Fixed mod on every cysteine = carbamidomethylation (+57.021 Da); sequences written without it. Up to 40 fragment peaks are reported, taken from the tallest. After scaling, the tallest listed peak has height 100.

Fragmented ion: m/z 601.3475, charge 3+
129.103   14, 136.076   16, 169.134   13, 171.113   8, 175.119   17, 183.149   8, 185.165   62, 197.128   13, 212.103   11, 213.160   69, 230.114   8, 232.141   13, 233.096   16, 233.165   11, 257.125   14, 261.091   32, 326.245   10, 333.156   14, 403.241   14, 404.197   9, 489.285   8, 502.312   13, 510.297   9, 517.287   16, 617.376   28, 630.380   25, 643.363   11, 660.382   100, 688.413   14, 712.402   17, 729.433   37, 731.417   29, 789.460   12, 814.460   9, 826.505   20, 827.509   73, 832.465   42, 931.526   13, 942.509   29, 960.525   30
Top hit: VLLFGQAIQTAGTVK[Carbamyl]GR
Certainty: high, 90%
Competing matches: -
Chemical formula: C80H136N24O23
Calculated mass: 1801.0210 Da
Intensity explained: 60%
Neutral mass: 1801.021 Da
Residues whose order the peaks leave open: V1-L2, F4-A7, G12-T13
Annotation: 175.119 y1, 232.141 y2, 403.241 y3, 502.312 y4, 660.382 y6, 731.417 y7, 832.465 y8, 960.525 y9, 213.160 b2, 326.245 b3, 729.433 b7, 814.460 b16++, 942.509 y9-H2O, 712.402 b7-NH3, 185.165 a2, 212.103 int QT-H2O, 230.114 int QT, 257.125 int GQA, 333.156 int FGQ, 404.197 int FGQA

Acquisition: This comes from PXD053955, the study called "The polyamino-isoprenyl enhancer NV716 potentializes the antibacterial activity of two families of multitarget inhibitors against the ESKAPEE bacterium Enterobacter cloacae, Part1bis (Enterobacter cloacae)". Taxon: Enterobacter cloacae. Digestion enzyme: trypsin. The peptides were measured on Q Exactive Plus. Fragment m/z values are singly charged equivalents where a charge could be assigned, and as recorded otherwise.